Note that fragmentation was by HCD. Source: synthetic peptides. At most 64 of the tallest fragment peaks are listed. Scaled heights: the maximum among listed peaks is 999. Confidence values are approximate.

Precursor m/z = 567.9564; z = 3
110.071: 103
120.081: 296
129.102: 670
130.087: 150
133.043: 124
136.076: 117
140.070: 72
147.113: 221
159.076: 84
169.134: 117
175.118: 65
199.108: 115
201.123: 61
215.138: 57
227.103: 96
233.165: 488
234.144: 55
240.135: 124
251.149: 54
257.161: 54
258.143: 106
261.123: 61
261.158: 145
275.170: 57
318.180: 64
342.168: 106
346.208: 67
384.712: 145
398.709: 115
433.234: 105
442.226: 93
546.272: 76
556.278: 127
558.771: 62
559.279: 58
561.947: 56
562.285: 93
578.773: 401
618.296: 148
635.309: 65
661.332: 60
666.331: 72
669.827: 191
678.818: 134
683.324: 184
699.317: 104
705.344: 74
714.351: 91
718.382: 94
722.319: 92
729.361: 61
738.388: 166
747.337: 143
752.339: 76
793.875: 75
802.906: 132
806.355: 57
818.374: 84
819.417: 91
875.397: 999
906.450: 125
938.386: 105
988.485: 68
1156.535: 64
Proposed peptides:
1) PEYRHLSTGDISAQK | almost certain
Matched intensity: 51%
Backbone bonds with an ion: 12 of 14
Precursor neutral mass: 1700.847 Da
Order not shown by the fragments: Y3-R4, G9-D10
Labelled peaks:
ion	m/z
y1-H2O	129.102
b10 2+	578.773
y1	147.113
b12-H2O 2+	669.827
b5	683.324
y13 2+	738.388
y1-NH3	130.087
b12 2+	678.818
y14 2+	802.906
y9	906.450
imm Y	136.076
a2	199.108
b6 2+	398.709
y2-NH3	258.143
b5 2+	342.168
y4	433.234
imm H	110.071
b2	227.103
y7	718.382
b7 2+	442.226
prec-NH3 3+	562.285
b13 2+	714.351
y8	819.417
internal TG	159.076
b4	546.272
b13-H2O 2+	705.344
y3	346.208
b11 2+	635.309
b10	1156.535
internal LS	201.123
y2	275.170
prec-H2O 3+	561.947
y2-H2O	257.161
internal HL	251.149